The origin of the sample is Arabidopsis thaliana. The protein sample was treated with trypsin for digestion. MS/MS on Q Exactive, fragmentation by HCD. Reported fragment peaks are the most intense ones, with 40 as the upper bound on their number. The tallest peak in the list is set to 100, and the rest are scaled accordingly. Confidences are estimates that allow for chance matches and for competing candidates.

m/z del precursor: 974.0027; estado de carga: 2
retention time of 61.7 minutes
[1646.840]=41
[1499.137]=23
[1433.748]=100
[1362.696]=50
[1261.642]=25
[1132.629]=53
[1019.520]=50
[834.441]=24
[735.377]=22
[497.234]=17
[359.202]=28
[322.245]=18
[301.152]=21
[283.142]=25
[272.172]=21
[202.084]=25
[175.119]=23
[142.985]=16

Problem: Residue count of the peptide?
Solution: Residue count: 19.

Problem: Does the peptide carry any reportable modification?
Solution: No.

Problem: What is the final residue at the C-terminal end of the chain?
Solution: Arginine, symbol R.

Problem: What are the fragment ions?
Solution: y1 +R = 175.12; y2 +P = 272.17; y3 +S = 359.20; y6 +NYV = 735.38; y7 +V = 834.44; y9 +NA = 1019.52; y10 +I = 1132.63; y11 +E = 1261.64; y12 +T = 1362.70; y13 +A = 1433.75; y16 +GGV = 1646.84; b2 +NS = 202.08; b3 +V = 301.15; b3-H2O = 283.14; b6-NH3 = 497.23

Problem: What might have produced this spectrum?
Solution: NSVGGVATEINAVNYVSPR
Chance of being right: 99%
Also possible: none found

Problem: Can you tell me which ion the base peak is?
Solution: At m/z 1433.748 the ion is y13, which denotes the last 13 residues (ATEINAVNYVSPR), charge 1+.

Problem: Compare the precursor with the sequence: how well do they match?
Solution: Theory gives m/z 974.0002; the error is then +2.6 ppm.

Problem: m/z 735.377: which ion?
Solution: The annotation at m/z 735.377 is y6, which stands for the last 6 residues (NYVSPR), charge 1+.